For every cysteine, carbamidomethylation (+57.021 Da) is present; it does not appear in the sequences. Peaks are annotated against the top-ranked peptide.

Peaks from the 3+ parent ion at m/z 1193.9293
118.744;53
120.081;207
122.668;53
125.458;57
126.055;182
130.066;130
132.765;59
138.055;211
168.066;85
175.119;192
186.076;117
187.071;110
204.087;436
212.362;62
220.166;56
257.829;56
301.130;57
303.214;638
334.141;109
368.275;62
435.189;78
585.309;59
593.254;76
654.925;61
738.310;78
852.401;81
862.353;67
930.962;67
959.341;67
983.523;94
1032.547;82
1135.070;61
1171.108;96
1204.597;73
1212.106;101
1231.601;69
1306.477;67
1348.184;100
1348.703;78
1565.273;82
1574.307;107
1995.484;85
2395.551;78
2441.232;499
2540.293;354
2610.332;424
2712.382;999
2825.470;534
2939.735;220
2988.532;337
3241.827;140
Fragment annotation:
- y1 +R, 175.119
- y2 +K, 303.214
- y9, 1032.547
- y10++ +H, 585.309
- y17++, 983.523
- y24, 2610.332
- b2 +GE, 187.071
- b3 +F, 334.141
- b4 +T, 435.189
- b6 +GT, 593.254
- y22-NH3++, 1212.106
- b7-H2O, 738.310
- F immonium, 120.081
Assignment: GEFTGTYITAVTATSNEIKESPLHGTQNTIN(+0.98)KR
Certainty: 85%
Elemental formula: C154H247N43O55 | Calculated monoisotopic mass: 3578.7853 Da | Error: -5.4 ppm | Matched intensity: 27% | Backbone bonds with an ion: 10 of 32 | Protein match: Avidin (AVD, P02701) | Neutral mass: 3578.766 Da

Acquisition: Derived from Homo sapiens. Sample details: strain: HEK293T; material: cell lysate pulldown; extract: neutravidin affinity pulldown. The sample was digested using trypsin. Which instrument? Orbitrap Exploris 480. Fragment peaks have been charge-reduced to 1+ wherever their charge could be determined.